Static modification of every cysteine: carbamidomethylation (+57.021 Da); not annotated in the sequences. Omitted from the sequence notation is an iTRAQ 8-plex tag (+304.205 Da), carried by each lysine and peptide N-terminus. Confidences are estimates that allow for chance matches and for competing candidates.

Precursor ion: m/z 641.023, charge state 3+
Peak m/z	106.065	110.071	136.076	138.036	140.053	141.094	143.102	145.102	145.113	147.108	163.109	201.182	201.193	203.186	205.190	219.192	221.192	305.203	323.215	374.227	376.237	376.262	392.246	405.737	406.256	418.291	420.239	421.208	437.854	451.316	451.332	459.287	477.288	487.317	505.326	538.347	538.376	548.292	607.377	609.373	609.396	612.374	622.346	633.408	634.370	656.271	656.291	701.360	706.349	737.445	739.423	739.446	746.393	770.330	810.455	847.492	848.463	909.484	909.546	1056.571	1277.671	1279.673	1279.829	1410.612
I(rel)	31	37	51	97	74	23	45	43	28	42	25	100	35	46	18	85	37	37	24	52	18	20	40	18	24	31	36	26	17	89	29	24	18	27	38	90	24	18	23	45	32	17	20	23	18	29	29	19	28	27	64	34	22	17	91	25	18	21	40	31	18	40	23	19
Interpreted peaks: 136.076 -> imm Y; 305.203 -> y3++; 451.316 -> y1; 459.287 -> b2-H2O; 477.288 -> b2; 538.347 -> y2; 609.396 -> y3; 612.374 -> a3; 622.346 -> b3-H2O; 737.445 -> y4; 739.423 -> b4; 810.455 -> b5; 847.492 -> y5-H2O; 848.463 -> y5-NH3; 909.546 -> b6; 1056.571 -> b7
Peptide call: ATYVAVM(ox)QQASK
ID confidence: 99%
PTMs: oxidation on M7
Monoisotopic mass: 1920.0600 Da
Cleavages seen: 9 of 11

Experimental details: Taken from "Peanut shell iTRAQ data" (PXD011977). Organism: Arachis hypogaea. Experimental condition: run type: fraction series; material: shell; extract: high-pH reversed-phase peptide fraction; itraq channels: mixed treatment conditions. The peptides result from digestion with trypsin. The peptides were measured on TripleTOF 5600.